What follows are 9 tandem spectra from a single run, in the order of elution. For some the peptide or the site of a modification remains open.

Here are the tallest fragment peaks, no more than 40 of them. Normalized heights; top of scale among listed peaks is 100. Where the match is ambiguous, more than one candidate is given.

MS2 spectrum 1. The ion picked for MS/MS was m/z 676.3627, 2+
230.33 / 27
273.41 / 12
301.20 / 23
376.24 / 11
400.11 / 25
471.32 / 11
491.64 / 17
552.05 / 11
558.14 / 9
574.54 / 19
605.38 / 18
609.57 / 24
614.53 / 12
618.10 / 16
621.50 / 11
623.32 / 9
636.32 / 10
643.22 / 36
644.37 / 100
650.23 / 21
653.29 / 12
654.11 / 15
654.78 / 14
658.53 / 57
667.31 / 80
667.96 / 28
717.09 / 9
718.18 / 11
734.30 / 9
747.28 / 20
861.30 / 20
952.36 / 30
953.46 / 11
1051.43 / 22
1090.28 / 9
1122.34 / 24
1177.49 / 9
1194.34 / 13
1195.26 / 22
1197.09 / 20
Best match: [TMT6plex]-AVAFQ[Deamidated]NSQTR (probable) or [TMT6plex]-AVAFQN[Deamidated]SQTR (outside chance)
The site of the modification is ambiguous.
Explained intensity: 34%
Bond coverage: 7 of 9
Source protein: Cytochrome b-c1 complex subunit 2, mitochondrial (Uqcrc2, Q9DB77)
Neutral mass: 1350.711 Da
Assigned peaks under the best match: 301.20 b1, 400.11 b2, 471.32 b3, 605.38 y5, 618.10 b4, 667.31 prec-18^2+, 734.30 y6, 747.28 b5, 861.30 b6, 952.36 y8, 953.46 y8 isotope, 1051.43 y9, 1177.49 b9

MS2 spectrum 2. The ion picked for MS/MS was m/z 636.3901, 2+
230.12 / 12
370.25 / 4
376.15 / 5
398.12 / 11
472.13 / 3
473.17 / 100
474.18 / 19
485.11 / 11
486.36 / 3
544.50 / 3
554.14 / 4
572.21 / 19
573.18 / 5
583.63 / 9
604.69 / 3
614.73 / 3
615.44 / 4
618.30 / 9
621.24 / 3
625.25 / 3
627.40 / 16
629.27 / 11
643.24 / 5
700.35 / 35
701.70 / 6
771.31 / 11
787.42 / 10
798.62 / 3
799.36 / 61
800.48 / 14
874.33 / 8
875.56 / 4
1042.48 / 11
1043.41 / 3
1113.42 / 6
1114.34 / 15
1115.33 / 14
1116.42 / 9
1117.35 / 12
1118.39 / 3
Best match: [TMT6plex]-PASSAGVPK[TMT6plex] (secure)
Explained intensity: 70%
Bond coverage: 6 of 8
Source protein: Tetratricopeptide repeat protein 9A (Ttc9, Q3V038)
Neutral mass: 1270.766 Da
Assigned peaks: 370.25 a2, 376.15 y1, 398.12 b2, 473.17 y2, 474.18 y2 isotope, 485.11 b3, 572.21 b4 or y3, 625.25 b5-18, 627.40 prec-18^2+, 629.27 y4, 643.24 b5, 700.35 y5, 771.31 a7, 787.42 y6, 799.36 b7, 800.48 b7 isotope, 874.33 y7

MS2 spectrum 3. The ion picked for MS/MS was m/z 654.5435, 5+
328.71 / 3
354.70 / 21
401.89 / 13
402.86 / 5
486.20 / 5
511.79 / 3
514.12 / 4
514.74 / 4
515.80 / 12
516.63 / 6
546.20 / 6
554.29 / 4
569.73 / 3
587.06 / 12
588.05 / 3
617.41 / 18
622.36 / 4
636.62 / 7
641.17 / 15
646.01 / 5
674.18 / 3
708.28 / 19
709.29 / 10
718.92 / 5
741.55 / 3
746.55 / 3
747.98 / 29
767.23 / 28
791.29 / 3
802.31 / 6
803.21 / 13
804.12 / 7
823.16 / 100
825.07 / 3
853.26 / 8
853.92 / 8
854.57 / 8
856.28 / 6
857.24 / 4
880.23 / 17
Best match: [TMT6plex]-QTSQQPAGPPAQQRPPPQGGPPQPGPGPQR selected as M+1 (outside chance) or [TMT6plex]-QTSQQ[Deamidated]PAGPPAQQRPPPQGGPPQPGPGPQR (outside chance) or [TMT6plex]-QTSQQPAGPPAQQ[Deamidated]RPPPQGGPPQPGPGPQR (outside chance) or [TMT6plex]-QTSQQPAGPPAQ[Deamidated]QRPPPQGGPPQPGPGPQR (outside chance)
Neutral mass: 3267.681 Da (M+1 peak)
Assigned peaks under the best match: 354.70 y7^2+, 401.89 b5^2+, 515.80 y10^2+, 546.20 b3, 554.29 y5, 674.18 b4, 708.28 y7, 709.29 y7 isotope, 747.98 y22^3+, 802.31 b5, 823.16 y25^3+

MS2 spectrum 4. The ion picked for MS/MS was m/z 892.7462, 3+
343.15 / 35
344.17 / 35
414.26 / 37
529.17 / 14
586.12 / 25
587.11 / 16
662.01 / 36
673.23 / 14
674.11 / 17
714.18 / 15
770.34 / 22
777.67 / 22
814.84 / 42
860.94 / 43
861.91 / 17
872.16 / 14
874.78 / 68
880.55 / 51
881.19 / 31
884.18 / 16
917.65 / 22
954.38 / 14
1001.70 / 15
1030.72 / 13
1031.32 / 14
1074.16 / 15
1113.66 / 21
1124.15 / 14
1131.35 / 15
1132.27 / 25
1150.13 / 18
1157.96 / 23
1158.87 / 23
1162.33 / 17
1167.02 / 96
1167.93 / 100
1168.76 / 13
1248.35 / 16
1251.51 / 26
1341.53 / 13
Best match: [TMT6plex]-QPMPSPSEGSLSSGGMDQGSDAPAR selected as M+1 (probable)
Explained intensity: 44%
Bond coverage: 12 of 24
Neutral mass: 2675.217 Da (M+1 peak)
Assigned peaks: 343.15 y3, 414.26 y4, 529.17 y5, 586.12 b3, 673.23 y7, 714.18 b12^2+, 770.34 b5, 814.84 b15^2+, 880.55 b16^2+, 954.38 b7, 1030.72 b19^2+, 1074.16 b20^2+, 1131.35 b21^2+, 1157.96 b22-18^2+, 1167.02 b22^2+, 1248.35 y13, 1251.51 b24^2+

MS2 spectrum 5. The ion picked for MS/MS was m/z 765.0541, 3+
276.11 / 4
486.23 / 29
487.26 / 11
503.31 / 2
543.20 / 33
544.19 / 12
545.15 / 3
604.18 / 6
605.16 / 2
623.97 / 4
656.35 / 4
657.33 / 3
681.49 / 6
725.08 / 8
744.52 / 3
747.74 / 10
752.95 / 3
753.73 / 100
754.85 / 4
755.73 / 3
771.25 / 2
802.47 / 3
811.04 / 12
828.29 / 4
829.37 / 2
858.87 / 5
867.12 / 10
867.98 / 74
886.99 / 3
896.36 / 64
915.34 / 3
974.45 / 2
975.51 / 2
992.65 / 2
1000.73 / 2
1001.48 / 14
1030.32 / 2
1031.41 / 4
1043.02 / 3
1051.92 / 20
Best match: [TMT6plex]-SVSTPSEAGSQDSGDLGPLTR selected as M+3 (secure)
Explained intensity: 24%
Bond coverage: 10 of 20
Source protein: Cytoplasmic dynein 1 intermediate chain 1 (DYNC1I1, O14576)
Neutral mass: 2292.140 Da (M+3 peak)
Assigned peaks: 276.11 y2, 486.23 y4, 487.26 y4 isotope, 503.31 b3, 543.20 y5, 544.19 y5 isotope, 604.18 b4, 605.16 b4 isotope, 656.35 y6, 771.25 y7, 828.29 y8, 829.37 y8 isotope, 915.34 y9, 1030.32 y10

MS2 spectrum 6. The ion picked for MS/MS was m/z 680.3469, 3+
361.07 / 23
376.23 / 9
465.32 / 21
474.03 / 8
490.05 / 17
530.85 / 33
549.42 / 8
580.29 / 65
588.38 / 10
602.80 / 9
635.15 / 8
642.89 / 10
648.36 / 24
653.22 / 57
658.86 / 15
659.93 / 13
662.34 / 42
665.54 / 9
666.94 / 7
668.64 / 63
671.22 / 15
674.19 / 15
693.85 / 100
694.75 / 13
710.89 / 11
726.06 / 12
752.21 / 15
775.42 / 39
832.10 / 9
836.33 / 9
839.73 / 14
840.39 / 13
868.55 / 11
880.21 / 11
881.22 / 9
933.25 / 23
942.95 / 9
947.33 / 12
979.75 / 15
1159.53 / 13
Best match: [TMT6plex]-SDNQSSVLVQVYEGER (secure)
Explained intensity: 52%
Bond coverage: 9 of 15
Neutral mass: 2038.019 Da
Cleavage: one end was not made by the enzyme
Assigned peaks: 361.07 y3, 490.05 y4 or y8^2+, 530.85 b8^2+, 580.29 b9^2+, 653.22 y5, 674.19 b4, 693.85 b11^2+, 752.21 y6, 775.42 b12^2+, 839.73 b13^2+, 868.55 b14^2+, 880.21 y7, 947.33 b7, 1159.53 b9

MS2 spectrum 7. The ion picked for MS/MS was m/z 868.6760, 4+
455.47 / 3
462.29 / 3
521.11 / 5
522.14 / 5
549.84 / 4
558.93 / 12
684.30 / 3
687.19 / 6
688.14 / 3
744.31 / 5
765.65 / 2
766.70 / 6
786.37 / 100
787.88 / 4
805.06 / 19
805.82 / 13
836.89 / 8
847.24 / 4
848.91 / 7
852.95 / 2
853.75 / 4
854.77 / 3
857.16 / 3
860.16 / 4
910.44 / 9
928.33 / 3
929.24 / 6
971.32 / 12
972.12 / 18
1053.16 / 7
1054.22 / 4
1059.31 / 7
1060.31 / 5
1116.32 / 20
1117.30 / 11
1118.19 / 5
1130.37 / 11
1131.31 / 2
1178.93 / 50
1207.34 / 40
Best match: [TMT6plex]-MTPQGPSMGPPGYGGNPSVR[Dimethyl]PGLAQSGMDQSR (outside chance)
Neutral mass: 3470.675 Da
Assigned peaks: 462.29 b2, 558.93 b3 or b9^2+, 687.19 b4, 688.14 b4 isotope, 744.31 b5, 786.37 y23^3+, 805.06 y24^3+, 910.44 b7-18 or y27^3+, 971.32 y19^2+, 972.12 b18^2+, 1059.31 b8, 1060.31 b8 isotope, 1116.32 b9, 1117.30 b9 isotope, 1130.37 y22^2+, 1178.93 y23^2+, 1207.34 y24^2+

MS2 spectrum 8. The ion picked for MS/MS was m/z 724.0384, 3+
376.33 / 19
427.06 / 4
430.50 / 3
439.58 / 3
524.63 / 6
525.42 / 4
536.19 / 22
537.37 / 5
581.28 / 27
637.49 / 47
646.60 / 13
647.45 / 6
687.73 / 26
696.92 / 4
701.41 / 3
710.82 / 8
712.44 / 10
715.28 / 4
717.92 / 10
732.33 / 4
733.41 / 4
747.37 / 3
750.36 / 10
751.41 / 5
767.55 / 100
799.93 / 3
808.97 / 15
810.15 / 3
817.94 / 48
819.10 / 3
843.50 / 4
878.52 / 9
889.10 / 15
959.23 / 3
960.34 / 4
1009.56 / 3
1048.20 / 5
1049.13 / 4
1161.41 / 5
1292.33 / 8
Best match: [TMT6plex]-SSPVM[Oxidation]EGDLMQLTC[Carbamidomethyl]K[TMT6plex] (probable) or [TMT6plex]-SSP[Oxidation]VMEGDLMQLTC[Carbamidomethyl]K[TMT6plex] (outside chance)
The site of the modification is ambiguous.
Explained intensity: 84%
Bond coverage: 8 of 14
Neutral mass: 2169.093 Da
Cleavage: one end was not made by the enzyme
Assigned peaks under the best match: 376.33 y1, 439.58 y5^2+, 524.63 b8^2+, 536.19 y2, 537.37 y2 isotope, 581.28 b9^2+, 637.49 y3, 646.60 b10^2+, 710.82 b11^2+, 712.44 y10^2+, 717.92 prec-18^3+, 732.33 y4-18, 747.37 b5, 750.36 y4, 751.41 y4 isotope, 767.55 b12^2+, 808.97 b13-18^2+, 817.94 b13^2+, 878.52 y5, 889.10 b14-18^2+, 1009.56 y6, 1048.20 b8, 1049.13 b8 isotope, 1161.41 b9, 1292.33 b10

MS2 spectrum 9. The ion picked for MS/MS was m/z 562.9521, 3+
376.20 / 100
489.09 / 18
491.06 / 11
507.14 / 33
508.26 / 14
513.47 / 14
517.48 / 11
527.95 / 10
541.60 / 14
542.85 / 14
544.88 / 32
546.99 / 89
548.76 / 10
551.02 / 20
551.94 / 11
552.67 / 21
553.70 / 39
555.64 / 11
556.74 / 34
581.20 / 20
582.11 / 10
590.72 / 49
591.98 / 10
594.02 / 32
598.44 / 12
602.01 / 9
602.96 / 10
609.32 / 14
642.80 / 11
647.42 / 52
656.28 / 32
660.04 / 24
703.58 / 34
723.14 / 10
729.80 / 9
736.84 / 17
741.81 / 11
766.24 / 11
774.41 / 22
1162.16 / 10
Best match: NNLSASMFDLSMK[TMT6plex] (favoured)
Neutral mass: 1685.834 Da
Assigned peaks: 376.20 y1, 489.09 y2-18, 491.06 b9^2+, 507.14 y2, 508.26 y2 isotope, 546.99 b10^2+, 551.02 y7^2+, 556.74 prec-18^3+, 590.72 b11^2+, 594.02 y3 or y8^2+, 647.42 b12-18^2+, 656.28 b12^2+, 729.80 y11^2+

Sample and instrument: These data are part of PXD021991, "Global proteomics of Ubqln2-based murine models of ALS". Species in the dataset: Homo sapiens and Mus musculus. Sample conditions: material: hippocampus; tmt channels: Ubqln2 knockout and wild type littermates mixed; method: TMT10-plex SPS-MS3, Orbitrap Fusion; fraction: 8. Proteolysis: trypsin. The technique used to fragment the peptides was CID. Low-resolution MS/MS; allow 0.5 m/z on fragment masses.